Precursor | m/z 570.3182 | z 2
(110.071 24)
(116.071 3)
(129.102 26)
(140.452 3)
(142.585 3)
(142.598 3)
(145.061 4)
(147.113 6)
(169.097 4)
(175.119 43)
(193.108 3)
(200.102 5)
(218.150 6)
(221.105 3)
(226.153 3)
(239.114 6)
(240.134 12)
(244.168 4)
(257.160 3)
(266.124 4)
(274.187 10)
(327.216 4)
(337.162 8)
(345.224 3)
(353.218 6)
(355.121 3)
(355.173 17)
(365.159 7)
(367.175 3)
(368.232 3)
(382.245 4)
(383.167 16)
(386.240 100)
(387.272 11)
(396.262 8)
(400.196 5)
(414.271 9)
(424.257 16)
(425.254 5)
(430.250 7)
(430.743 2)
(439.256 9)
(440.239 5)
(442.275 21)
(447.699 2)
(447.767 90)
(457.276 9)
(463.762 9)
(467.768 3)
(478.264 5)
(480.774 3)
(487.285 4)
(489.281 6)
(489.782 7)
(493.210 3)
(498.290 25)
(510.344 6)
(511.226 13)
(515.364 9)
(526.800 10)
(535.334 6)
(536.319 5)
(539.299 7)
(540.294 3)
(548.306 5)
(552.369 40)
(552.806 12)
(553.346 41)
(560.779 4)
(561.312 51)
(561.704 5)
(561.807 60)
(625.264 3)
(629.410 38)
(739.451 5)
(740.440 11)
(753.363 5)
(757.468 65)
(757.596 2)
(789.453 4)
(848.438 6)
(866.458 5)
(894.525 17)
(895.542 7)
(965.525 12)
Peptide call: SGTHQNKLVR
Match confidence: confident, 99%
Backbone bonds with an ion: 9 of 9
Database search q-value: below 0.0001
From protein: Calcineurin-like phosphoesterase domain-containing protein (Amuc_1081, B2UR22)
Taxon: Akkermansia muciniphila
Order not shown by the fragments: none
Fragment matches: immonium H = 110.071; b2 = 145.061; y1 = 175.119; internal-TH-H2O = 221.105; internal-TH = 239.114; y2-NH3 = 257.160; internal-HQ = 266.124; y2 = 274.187; a4 = 355.173; b4-H2O = 365.159; internal-THQ = 367.175; b4 = 383.167; y3 = 387.272; y7-NH3++ = 439.256; y7++ = 447.767; y8-H2O++ = 489.281; y8-NH3++ = 489.782; b5-H2O = 493.210; y8++ = 498.290; b5 = 511.226; y4 = 515.364; y9++ = 526.800; parent-H2O++ = 561.312; parent-NH3++ = 561.807; b6 = 625.264; y5 = 629.410; y6-NH3 = 740.440; b7 = 753.363; y6 = 757.468; b8-H2O = 848.438; y7 = 894.525; b9 = 965.525

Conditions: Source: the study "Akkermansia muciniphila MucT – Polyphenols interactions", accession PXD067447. The sample was prepared from Akkermansia muciniphila ATCC BAA-835. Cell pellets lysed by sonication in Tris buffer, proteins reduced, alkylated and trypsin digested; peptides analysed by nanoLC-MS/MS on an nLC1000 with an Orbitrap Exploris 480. Experimental condition: strain: MucT (ATCC BAA-835); material: cells; medium: basal medium; treatment: vehicle control; time: 21 h. The digesting enzyme was trypsin. Instrument: Orbitrap Exploris 480, HCD.